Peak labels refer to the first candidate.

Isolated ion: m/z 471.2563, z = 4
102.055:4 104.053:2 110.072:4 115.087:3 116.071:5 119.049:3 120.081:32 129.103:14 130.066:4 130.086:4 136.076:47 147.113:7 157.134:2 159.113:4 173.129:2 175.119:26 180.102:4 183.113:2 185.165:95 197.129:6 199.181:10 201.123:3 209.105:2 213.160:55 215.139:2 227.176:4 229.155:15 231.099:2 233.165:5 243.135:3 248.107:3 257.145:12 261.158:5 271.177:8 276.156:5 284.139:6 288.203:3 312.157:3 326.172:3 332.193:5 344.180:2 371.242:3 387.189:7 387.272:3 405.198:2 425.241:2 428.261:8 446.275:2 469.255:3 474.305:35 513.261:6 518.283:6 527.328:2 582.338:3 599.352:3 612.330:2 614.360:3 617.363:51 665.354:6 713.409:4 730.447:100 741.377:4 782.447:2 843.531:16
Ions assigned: 129.103 y1-H2O | 147.113 y1 | 513.261 b5 | 261.158 y3 | 332.193 y4 | 110.072 imm(H) | 741.377 b7 | 102.055 imm(E) | 130.086 y1-NH3 | 582.338 y6 | 469.255 y5 | 104.053 imm(M) | 782.447 y8 | 612.330 b6
Best match: MGRPAVEVIM[+15.9949]TVLHAGGK (prob. 90%)
Formula: C81H140N24O23S2
Calculated mass: 1880.9965 Da
Error: -0.2 ppm
Intensity explained: 10%
Backbone bonds with an ion: 9 of 17
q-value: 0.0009
From protein: DNA gyrase subunit B (gyrB, P05652)
Residues: 88-105
Species: Bacillus subtilis
Neutral mass: 1880.996 Da

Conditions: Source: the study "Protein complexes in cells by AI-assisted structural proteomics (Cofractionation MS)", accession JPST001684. This one is from Bacillus subtilis subsp. subtilis str. 168. Sample conditions: strain: 168. Cleaved with trypsin. Measured on Q Exactive.